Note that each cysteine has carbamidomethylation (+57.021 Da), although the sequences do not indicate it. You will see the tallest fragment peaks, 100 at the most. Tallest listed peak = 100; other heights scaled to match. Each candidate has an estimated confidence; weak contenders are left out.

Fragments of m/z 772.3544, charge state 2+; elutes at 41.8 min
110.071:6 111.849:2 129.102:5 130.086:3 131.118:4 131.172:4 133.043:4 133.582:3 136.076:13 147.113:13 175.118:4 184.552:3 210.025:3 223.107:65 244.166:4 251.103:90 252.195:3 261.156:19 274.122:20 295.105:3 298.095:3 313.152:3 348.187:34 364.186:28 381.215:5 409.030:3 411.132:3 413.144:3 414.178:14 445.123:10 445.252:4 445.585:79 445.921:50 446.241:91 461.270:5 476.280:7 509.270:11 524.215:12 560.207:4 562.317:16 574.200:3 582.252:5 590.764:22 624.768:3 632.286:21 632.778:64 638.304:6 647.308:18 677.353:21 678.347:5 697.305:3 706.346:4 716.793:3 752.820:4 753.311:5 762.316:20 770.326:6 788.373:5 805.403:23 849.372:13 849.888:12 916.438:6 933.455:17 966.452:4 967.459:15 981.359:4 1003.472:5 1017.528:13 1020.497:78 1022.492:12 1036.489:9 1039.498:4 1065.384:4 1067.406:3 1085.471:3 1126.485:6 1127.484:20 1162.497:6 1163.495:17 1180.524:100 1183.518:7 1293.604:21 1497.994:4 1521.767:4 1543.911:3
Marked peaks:
| m/z | ion |
|---|---|
| 129.102 | y(1)-H2O |
| 130.086 | y(1)-NH3 |
| 133.043 | immonium C(cam) |
| 136.076 | immonium Y |
| 147.113 | y(1) |
| 223.107 | a(2) |
| 251.103 | b(2) |
| 261.156 | y(2) |
| 274.122 | IC internal |
| 348.187 | y(3) |
| 364.186 | b(3) |
| 461.270 | y(4) |
| 524.215 | b(4) |
| 562.317 | y(5) |
| 582.252 | y(10)-NH3 2+ |
| 590.764 | y(10) 2+ |
| 638.304 | y(11)-H2O 2+ |
| 647.308 | y(11) 2+ |
| 677.353 | y(6) |
| 788.373 | y(7)-NH3 |
| 805.403 | y(7) |
| 916.438 | y(8)-NH3 |
| 933.455 | y(8) |
| 1003.472 | y(9)-NH3 |
| 1020.497 | y(9) |
| 1163.495 | y(10)-NH3 |
| 1180.524 | y(10) |
| 1293.604 | y(11) |
Leading candidate: SYICSQQDTLSNK
Match confidence: 99%
Modifications: only the fixed ones
Formula: C63H102N18O25S
Calculated monoisotopic mass: 1542.6984 Da
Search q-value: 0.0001
Source protein: Alpha-fetoprotein (AFP, P02771)
Position in protein: 286-298
Precursor neutral mass: 1542.694 Da
Specificity: one end was not made by the enzyme

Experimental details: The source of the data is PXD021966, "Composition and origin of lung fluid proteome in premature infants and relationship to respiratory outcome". The specimen is from Homo sapiens. Global proteomics of tracheal aspirate and plasma from intubated extremely premature infants with lung injury, to find the composition and origin of lung fluid proteins and candidate biomarkers of later respiratory outcome. This deposit contains tracheal aspirate and plasma runs from different infants. Sample conditions: material: tracheal aspirate; clinical group: intubated premature infant with lung injury. Peptides were produced with trypsin as the protease. Instrument: Q Exactive (fragmentation by HCD).